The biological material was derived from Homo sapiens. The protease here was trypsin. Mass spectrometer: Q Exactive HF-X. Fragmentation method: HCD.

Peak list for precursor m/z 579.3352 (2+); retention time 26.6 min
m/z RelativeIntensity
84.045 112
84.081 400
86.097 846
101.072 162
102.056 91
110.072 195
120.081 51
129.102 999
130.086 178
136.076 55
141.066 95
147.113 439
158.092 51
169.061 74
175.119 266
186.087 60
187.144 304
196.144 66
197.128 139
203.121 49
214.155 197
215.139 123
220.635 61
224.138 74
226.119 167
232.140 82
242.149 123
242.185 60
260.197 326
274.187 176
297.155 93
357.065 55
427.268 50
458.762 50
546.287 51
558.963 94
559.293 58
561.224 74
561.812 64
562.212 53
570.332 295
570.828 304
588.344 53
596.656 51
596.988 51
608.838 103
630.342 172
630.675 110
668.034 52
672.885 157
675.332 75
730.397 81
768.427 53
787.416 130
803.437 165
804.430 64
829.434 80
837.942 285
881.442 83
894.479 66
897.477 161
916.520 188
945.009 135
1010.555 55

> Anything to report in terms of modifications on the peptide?
Negative.

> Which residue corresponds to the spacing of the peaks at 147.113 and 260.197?
gap=113.084; residue=leucine or isoleucine (L/I); residue mass=113.084

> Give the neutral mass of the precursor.
From (m/z − 1.00728) × 2 we get 1156.656 Da.

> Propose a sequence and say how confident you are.
QLLSQGRDLK (almost certain, 99%)

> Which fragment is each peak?
mz,ion
147.113,y1
260.197,y2
588.344,y5
803.437,y7
916.520,y8
458.762,y8^2
242.149,b2
129.102,y1-H2O
130.086,y1-NH3
242.185,y2-H2O
224.138,b2-H2O
881.442,b8-NH3
101.072,a1
214.155,a2
570.828,prec-NH3^2
84.045,Imm-Q-NH3
84.081,Imm-K-NH3
86.097,Imm-L/I

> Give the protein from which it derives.
Guanine nucleotide-binding protein subunit beta-like protein 1 (GNB1L, Q9BYB4), residues 82 to 91.